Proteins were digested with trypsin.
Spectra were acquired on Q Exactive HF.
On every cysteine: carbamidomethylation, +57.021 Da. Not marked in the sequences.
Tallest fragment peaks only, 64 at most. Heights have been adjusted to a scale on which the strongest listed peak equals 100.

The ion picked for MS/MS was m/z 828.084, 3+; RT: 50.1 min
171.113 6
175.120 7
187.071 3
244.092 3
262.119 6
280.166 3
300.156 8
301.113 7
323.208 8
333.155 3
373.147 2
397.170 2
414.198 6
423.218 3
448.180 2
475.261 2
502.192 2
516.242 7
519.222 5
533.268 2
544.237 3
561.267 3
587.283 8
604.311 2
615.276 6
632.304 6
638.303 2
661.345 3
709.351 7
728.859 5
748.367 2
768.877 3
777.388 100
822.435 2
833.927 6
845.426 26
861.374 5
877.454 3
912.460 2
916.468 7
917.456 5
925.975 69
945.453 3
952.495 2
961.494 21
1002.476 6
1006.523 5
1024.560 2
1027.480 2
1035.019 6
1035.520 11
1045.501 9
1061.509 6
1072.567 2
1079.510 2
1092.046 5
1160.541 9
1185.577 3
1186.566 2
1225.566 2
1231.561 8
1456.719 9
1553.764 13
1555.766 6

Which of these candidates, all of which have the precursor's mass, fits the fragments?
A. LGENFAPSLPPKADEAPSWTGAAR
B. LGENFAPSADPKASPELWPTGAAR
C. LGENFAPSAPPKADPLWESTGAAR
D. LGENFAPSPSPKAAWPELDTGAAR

Candidate A. The matched b and y ions number 25 for A, 13 for B, 13 for C and 16 for D.

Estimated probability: 0.99
Peak annotations: {"171.113": "b2", "175.120": "y1", "187.071": "int. GE", "244.092": "int. EN", "262.119": "int. NF", "300.156": "b3", "301.113": "int. GEN", "323.208": "int. PPK", "333.155": "int. NFA", "397.170": "b4-NH3", "414.198": "b4", "423.218": "y8^2+", "448.180": "int. GENF", "475.261": "y5", "533.268": "a5", "544.237": "b5-NH3", "561.267": "b5", "604.311": "a6", "615.276": "b6-NH3", "632.304": "b6", "661.345": "y6", "728.859": "y14^2+", "748.367": "y7", "768.877": "y15-NH3^2+", "777.388": "y15^2+", "833.927": "y16^2+", "845.426": "y8", "877.454": "y17^2+", "912.460": "b9-NH3", "916.468": "y9", "917.456": "y18-NH3^2+", "925.975": "y18^2+", "952.495": "y19-H2O^2+", "961.494": "y19^2+", "1027.480": "y10-H2O", "1035.019": "y20^2+", "1035.520": "y20^2+ M+1", "1045.501": "y10", "1092.046": "y21^2+", "1160.541": "y11", "1231.561": "y12", "1456.719": "y14", "1553.764": "y15"}